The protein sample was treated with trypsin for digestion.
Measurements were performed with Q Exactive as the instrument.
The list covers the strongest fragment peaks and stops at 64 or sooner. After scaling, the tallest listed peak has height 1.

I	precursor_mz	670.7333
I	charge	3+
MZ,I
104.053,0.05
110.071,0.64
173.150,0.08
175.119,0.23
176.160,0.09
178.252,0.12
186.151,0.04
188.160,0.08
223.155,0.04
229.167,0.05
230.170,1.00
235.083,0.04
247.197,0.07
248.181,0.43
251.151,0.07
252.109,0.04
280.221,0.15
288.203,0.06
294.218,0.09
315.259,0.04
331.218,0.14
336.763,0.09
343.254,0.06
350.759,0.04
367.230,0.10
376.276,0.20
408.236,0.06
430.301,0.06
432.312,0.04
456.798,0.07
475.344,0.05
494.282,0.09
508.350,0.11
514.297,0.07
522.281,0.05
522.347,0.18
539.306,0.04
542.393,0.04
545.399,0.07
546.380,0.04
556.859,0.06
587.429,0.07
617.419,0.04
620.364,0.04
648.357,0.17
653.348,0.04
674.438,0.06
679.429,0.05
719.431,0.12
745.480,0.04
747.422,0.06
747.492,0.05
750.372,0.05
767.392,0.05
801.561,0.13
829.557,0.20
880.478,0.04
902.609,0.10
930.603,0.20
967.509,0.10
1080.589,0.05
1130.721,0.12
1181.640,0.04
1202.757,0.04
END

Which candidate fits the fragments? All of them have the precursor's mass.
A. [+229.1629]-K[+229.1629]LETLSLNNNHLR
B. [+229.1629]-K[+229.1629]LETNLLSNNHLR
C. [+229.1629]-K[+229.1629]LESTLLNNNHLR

A. How many b and y ions match? 17 for A, 12 for B and 13 for C.

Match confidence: 99%
Annotation: 110.071 (imm H) | 175.119 (y1) | 230.170 (cleaved tag) | 288.203 (y2) | 294.218 (b1^2) | 350.759 (b2^2) | 408.236 (y3-NH3) | 456.798 (b4-H2O^2) | 522.281 (y4-NH3) | 522.347 (b5^2) | 539.306 (y4) | 556.859 (b6-H2O^2) | 587.429 (b1) | 653.348 (y5) | 679.429 (b8^2) | 750.372 (y6-NH3) | 767.392 (y6) | 801.561 (a3) | 829.557 (b3) | 880.478 (y7) | 902.609 (a4) | 930.603 (b4) | 967.509 (y8) | 1080.589 (y9) | 1130.721 (b6) | 1181.640 (y10)